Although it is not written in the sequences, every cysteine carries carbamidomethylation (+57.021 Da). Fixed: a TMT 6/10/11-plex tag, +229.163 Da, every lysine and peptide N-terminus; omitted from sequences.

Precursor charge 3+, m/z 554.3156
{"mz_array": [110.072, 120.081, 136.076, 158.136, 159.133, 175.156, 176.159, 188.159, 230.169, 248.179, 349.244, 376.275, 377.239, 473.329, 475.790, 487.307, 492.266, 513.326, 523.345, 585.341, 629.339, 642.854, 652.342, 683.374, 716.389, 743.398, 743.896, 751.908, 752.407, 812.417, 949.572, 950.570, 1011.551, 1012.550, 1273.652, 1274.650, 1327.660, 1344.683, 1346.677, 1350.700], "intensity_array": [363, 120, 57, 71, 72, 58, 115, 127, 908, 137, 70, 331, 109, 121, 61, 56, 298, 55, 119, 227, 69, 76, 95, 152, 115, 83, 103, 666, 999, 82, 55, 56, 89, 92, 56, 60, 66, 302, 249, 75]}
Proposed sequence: FDKECFK
How sure: secure, 99%
Modified residues: only the fixed ones; Formula: C68[13C]12H124N13[15N]3O19S; Monoisotopic mass: 1659.9263 Da; Source protein: Focal adhesion kinase 1 (PTK2, Q05397); Residues the ladder does not order: none
Ions assigned: imm. F (120.081), intact tag (230.169), a1 (349.244), y1 (376.275), b1 (377.239), b2 (492.266), y2 (523.345), y5++ (585.341), y6++ (642.854), y3 (683.374), y4 (812.417)

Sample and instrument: The sample was obtained from Homo sapiens. Sample conditions: strain: A549; material: cells; time: 3 days after transfection; medium: DMEM with 10% fetal calf serum; mixed conditions: siControl and siKMT9alpha knock-down, 4 replicates each. Digested with trypsin. Instrument: Q Exactive, HCD.